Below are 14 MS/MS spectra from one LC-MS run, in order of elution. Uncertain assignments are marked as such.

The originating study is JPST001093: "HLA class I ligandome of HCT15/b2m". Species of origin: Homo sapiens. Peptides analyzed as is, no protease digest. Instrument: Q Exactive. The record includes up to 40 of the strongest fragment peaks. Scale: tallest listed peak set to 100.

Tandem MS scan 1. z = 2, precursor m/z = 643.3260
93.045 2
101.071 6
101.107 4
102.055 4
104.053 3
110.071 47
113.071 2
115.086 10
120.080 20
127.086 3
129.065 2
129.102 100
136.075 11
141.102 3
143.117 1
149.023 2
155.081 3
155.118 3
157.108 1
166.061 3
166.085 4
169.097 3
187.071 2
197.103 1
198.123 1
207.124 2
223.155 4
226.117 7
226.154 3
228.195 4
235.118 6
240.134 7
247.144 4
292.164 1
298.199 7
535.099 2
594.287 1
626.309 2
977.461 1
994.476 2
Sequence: KYASIEKNGEF (0.90)
Mass error: +1.9 ppm
Explained intensity: 16%
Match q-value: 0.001
Residues the ladder does not order: K1-Y2, A3-E6, K7-E10
Labelled peaks:
- a(1), 101.107
- imm(E), 102.055
- imm(F), 120.080
- imm(Y), 136.075
- y(1), 166.085
- b(2), 292.164
- y(5), 594.287
- y(9)-NH3, 977.461
- y(9), 994.476

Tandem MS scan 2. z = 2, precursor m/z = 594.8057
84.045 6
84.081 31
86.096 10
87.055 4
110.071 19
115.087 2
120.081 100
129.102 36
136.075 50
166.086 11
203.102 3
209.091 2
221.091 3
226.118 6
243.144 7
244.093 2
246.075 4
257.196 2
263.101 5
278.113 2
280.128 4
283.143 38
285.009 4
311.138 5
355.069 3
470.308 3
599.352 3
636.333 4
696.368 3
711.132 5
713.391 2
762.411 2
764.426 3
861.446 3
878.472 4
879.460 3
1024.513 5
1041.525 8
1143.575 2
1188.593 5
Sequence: FYNKKVENF (0.99)
Mass error: -0.6 ppm
Explained intensity: 73%
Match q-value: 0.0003
Residues the ladder does not order: K5-E7
Labelled peaks:
- imm(E-H2O), 84.045
- imm(K-NH3), 84.081
- imm(N), 87.055
- imm(F), 120.081
- imm(Y), 136.075
- y(1), 166.086
- NK internal, 243.144
- EN internal, 244.093
- KK internal, 257.196
- y(2)-NH3, 263.101
- YN internal, 278.113
- y(2), 280.128
- a(2), 283.143
- b(2), 311.138
- NKKV internal, 470.308
- y(5), 636.333
- y(6), 764.426
- y(7)-NH3, 861.446
- y(7), 878.472
- y(8)-NH3, 1024.513
- y(8), 1041.525
- p, 1188.593

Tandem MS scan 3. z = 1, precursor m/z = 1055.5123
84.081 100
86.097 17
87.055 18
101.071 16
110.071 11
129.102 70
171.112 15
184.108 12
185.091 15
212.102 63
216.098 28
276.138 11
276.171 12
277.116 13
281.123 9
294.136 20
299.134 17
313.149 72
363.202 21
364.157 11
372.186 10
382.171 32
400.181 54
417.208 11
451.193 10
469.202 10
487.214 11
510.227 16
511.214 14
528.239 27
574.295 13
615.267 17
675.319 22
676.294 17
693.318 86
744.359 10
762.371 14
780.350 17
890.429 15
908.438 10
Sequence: KFSPNTSQF (0.99)
Mass error: -3.2 ppm
Explained intensity: 54%
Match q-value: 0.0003
Residues the ladder does not order: K1-F2, P4-N5, T6-S7
Labelled peaks:
- imm(K-NH3), 84.081
- imm(N), 87.055
- imm(Q), 101.071
- b(2), 276.171
- SPN-H2O internal, 281.123
- SPN internal, 299.134
- PNT internal, 313.149
- b(3), 363.202
- SPNT internal, 400.181
- PNTSQ internal, 528.239
- b(5), 574.295
- y(6)-NH3, 676.294
- y(6), 693.318
- b(7)-H2O, 744.359
- b(7), 762.371
- y(7), 780.350
- b(8), 890.429

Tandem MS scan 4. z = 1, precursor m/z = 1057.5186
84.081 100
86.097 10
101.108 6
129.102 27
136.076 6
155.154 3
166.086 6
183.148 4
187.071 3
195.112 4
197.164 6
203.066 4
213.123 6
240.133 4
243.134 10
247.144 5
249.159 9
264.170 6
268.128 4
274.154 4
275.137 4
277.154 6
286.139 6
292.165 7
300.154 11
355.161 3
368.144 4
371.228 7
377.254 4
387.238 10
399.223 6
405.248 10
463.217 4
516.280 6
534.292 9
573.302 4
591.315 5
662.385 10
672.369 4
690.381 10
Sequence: KYIEGVSDF (0.99)
Mass error: -1.4 ppm
Explained intensity: 66%
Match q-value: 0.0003
Residues the ladder does not order: K1-Y2, S7-D8
Labelled peaks:
- imm(K-NH3), 84.081
- imm(L/I), 86.097
- a(1), 101.108
- imm(Y), 136.076
- y(1), 166.086
- a(2), 264.170
- EGV-H2O internal, 268.128
- EGV internal, 286.139
- b(2), 292.165
- IEG internal, 300.154
- y(3), 368.144
- a(3), 377.254
- IEGV internal, 399.223
- b(3), 405.248
- YIEG internal, 463.217
- b(4)-H2O, 516.280
- b(4), 534.292
- b(5)-H2O, 573.302
- b(5), 591.315
- a(6), 662.385
- b(6)-H2O, 672.369
- b(6), 690.381

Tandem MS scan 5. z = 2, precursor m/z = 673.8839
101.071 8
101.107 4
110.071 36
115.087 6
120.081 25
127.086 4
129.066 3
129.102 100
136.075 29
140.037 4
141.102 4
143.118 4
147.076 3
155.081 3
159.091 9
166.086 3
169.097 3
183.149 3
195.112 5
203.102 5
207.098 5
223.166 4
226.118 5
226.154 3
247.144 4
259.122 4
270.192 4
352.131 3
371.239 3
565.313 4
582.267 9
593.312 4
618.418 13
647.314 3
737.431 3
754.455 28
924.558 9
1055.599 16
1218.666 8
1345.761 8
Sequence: KYMGIPQIRQL (0.90)
Mass error: -0.6 ppm
Explained intensity: 29%
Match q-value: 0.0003
Residues the ladder does not order: G4-I5, P6-L11
Labelled peaks:
- imm(Q), 101.071
- a(1), 101.107
- imm(Y), 136.075
- YMG internal, 352.131
- a(5), 565.313
- b(5), 593.312
- y(6)-NH3, 737.431
- y(6), 754.455
- y(8), 924.558
- y(9), 1055.599
- y(10), 1218.666

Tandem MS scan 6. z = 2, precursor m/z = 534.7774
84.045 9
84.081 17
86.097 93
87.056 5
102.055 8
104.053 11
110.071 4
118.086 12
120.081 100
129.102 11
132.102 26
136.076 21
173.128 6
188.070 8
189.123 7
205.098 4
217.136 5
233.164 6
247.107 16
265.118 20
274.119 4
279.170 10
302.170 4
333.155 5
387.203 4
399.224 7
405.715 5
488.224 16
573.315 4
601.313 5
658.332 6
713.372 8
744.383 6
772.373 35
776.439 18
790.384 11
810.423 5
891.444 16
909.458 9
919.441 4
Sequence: EYGRIGNFI (0.90)
Mass error: +0.2 ppm
Explained intensity: 68%
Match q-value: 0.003
Residues the ladder does not order: E1-Y2, G3-N7
Labelled peaks:
- imm(E-H2O), 84.045
- imm(L/I), 86.097
- imm(N), 87.056
- a(1), 102.055
- imm(F), 120.081
- y(1), 132.102
- imm(Y), 136.076
- a(2), 265.118
- y(2), 279.170
- b(4)-H2O, 488.224
- b(5)-H2O, 601.313
- b(6)-H2O, 658.332
- b(7)-H2O, 772.373
- y(7), 776.439
- b(7), 790.384
- b(8)-H2O, 919.441

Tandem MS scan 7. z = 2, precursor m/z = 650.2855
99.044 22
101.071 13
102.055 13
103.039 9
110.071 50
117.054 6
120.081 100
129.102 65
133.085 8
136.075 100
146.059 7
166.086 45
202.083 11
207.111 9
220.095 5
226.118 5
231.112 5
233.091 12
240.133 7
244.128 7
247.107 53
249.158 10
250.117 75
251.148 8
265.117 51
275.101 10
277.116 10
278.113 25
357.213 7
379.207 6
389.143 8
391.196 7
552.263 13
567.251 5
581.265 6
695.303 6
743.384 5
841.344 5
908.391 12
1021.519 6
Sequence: EYNSDLHQFF (0.60)
Labelled peaks:
- imm(Q), 101.071
- a(1), 102.055
- imm(H), 110.071
- imm(F), 120.081
- imm(Y), 136.075
- y(1), 166.086
- NS internal, 202.083
- YN-CO internal, 250.117
- LH internal, 251.148
- a(2), 265.117
- b(2)-H2O, 275.101
- YN internal, 278.113
- LHQ internal, 379.207
- b(3)-H2O, 389.143
- b(7)-H2O, 841.344

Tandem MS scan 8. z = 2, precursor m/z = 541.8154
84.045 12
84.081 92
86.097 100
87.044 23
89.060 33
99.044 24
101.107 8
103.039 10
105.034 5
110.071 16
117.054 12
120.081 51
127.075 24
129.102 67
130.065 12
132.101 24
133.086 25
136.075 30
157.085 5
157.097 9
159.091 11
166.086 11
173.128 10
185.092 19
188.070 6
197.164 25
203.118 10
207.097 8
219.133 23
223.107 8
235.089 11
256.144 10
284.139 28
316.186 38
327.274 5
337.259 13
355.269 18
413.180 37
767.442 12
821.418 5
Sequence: KLLPWEPSL (0.99)
Mass error: -0.9 ppm
Explained intensity: 44%
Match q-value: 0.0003
Residues the ladder does not order: K1-L3, P4-E6
Labelled peaks:
- imm(E-H2O), 84.045
- imm(K-NH3), 84.081
- imm(L/I), 86.097
- a(1), 101.107
- y(1), 132.101
- imm(W), 159.091
- y(2), 219.133
- y(3), 316.186
- a(3), 327.274
- b(3)-H2O, 337.259
- b(3), 355.269
- PWE internal, 413.180
- b(6), 767.442

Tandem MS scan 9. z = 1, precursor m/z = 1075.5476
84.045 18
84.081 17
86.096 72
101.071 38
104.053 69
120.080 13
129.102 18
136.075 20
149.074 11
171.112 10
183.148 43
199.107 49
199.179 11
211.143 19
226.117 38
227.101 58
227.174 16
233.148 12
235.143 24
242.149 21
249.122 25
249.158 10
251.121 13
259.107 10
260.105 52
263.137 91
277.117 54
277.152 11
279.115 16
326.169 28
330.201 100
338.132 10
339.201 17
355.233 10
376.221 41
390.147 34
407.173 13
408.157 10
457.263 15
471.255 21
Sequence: EFMQPIPTI (0.95)
Mass error: -1.5 ppm
Explained intensity: 38%
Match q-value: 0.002
Residues the ladder does not order: E1-F2, Q4-I6, T8-I9
Labelled peaks:
- imm(E-H2O), 84.045
- imm(L/I), 86.096
- imm(Q), 101.071
- imm(M), 104.053
- imm(F), 120.080
- y(2), 233.148
- a(2), 249.122
- b(2), 277.117
- y(3), 330.201
- QPI internal, 339.201
- FMQ internal, 407.173
- b(3), 408.157

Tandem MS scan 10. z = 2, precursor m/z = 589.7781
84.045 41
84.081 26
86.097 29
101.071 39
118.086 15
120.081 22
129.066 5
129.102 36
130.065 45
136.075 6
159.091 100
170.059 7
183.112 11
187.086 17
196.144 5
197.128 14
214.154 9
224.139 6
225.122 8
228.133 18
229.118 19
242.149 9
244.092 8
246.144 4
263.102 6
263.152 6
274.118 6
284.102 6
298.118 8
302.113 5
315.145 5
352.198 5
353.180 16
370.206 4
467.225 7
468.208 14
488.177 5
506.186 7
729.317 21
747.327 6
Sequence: QLQDFDWQV (0.99)
Mass error: +1.1 ppm
Explained intensity: 69%
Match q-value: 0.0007
Residues the ladder does not order: Q1-L2, D4-D6
Labelled peaks:
- imm(Q-NH3), 84.045
- imm(L/I), 86.097
- a(1), 101.071
- y(1), 118.086
- imm(F), 120.081
- imm(W), 159.091
- a(2), 214.154
- b(2)-H2O, 224.139
- b(2)-NH3, 225.122
- y(2)-H2O, 228.133
- y(2)-NH3, 229.118
- b(2), 242.149
- QD internal, 244.092
- y(2), 246.144
- DF internal, 263.102
- DW-CO internal, 274.118
- DW internal, 302.113
- WQ internal, 315.145
- b(3)-H2O, 352.198
- b(3)-NH3, 353.180
- b(3), 370.206
- b(4)-H2O, 467.225
- b(4)-NH3, 468.208
- QDFD internal, 506.186
- b(6)-H2O, 729.317
- b(6), 747.327

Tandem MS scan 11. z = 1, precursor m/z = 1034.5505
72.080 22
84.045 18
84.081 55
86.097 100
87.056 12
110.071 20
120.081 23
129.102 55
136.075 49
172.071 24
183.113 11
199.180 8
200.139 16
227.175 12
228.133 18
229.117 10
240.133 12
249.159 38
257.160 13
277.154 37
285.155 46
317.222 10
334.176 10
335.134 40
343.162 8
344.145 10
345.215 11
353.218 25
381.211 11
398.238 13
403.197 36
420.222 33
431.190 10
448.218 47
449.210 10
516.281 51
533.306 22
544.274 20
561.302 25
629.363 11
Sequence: LYGNIIDNL (0.95)
Mass error: -1.1 ppm
Explained intensity: 53%
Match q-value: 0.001
Residues the ladder does not order: L1-Y2, I6-L9
Labelled peaks:
- imm(L/I), 86.097
- imm(N), 87.056
- imm(Y), 136.075
- y(2)-H2O, 228.133
- a(2), 249.159
- b(2), 277.154
- GNI internal, 285.155
- b(3), 334.176
- YGN internal, 335.134
- y(3)-H2O, 343.162
- GNII internal, 398.238
- a(4), 420.222
- b(4)-NH3, 431.190
- b(4), 448.218
- a(5), 533.306
- b(5)-NH3, 544.274
- b(5), 561.302

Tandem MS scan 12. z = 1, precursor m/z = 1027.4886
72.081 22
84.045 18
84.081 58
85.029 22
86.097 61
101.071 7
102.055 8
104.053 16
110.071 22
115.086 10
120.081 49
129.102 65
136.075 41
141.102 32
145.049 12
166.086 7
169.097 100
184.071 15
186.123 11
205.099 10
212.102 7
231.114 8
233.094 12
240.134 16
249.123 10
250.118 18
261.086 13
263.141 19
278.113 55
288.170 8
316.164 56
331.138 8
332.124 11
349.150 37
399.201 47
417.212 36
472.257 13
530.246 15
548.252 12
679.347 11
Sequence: NYAPAFTML (0.90)
Mass error: -3.0 ppm
Explained intensity: 43%
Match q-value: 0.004
Residues the ladder does not order: N1-Y2, P4-T7, M8-L9
Labelled peaks:
- imm(L/I), 86.097
- imm(M), 104.053
- imm(F), 120.081
- imm(Y), 136.075
- APA internal, 240.134
- a(2), 250.118
- y(2), 263.141
- b(2), 278.113
- PAF internal, 316.164
- b(3), 349.150
- PAFT internal, 417.212
- PAFTM internal, 548.252
- y(6), 679.347

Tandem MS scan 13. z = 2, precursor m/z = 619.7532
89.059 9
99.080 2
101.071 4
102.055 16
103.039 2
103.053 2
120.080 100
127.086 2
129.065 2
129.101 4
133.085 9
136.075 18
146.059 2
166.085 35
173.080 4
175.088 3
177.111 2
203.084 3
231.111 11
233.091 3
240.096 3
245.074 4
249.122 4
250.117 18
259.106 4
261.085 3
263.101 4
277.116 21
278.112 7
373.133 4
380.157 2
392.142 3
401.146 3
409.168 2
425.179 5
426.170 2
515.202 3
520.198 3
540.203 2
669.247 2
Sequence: NYFDEQFEF (0.99)
Mass error: -0.7 ppm
Explained intensity: 75%
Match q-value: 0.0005
Residues the ladder does not order: N1-Y2, Q6-E8
Labelled peaks:
- imm(Q), 101.071
- imm(E), 102.055
- imm(F), 120.080
- imm(Y), 136.075
- y(1), 166.085
- DE internal, 245.074
- a(2), 250.117
- b(2)-NH3, 261.085
- FD internal, 263.101
- y(2)-H2O, 277.116
- b(2), 278.112
- DEQ internal, 373.133
- FDE internal, 392.142
- b(3), 425.179
- FDEQ internal, 520.198
- b(4), 540.203
- b(5), 669.247

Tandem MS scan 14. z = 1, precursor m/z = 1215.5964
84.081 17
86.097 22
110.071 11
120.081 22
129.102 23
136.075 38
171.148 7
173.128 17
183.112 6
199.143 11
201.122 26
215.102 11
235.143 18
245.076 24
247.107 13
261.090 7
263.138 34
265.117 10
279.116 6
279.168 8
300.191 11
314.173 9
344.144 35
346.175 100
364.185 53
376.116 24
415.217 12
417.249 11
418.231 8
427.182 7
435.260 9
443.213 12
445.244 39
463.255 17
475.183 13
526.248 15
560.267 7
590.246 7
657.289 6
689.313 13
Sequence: VYTVVDEMFL (0.90)
Mass error: -0.2 ppm
Explained intensity: 46%
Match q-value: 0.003
Residues the ladder does not order: V1-Y2, V5-M8, F9-L10
Labelled peaks:
- imm(L/I), 86.097
- imm(F), 120.081
- imm(Y), 136.075
- a(2), 235.143
- b(2), 263.138
- y(2), 279.168
- TVV internal, 300.191
- VVD internal, 314.173
- VDE internal, 344.144
- b(3), 364.185
- DEM internal, 376.116
- TVVD internal, 415.217
- a(4), 435.260
- VVDE internal, 443.213
- b(4), 463.255
- VDEM internal, 475.183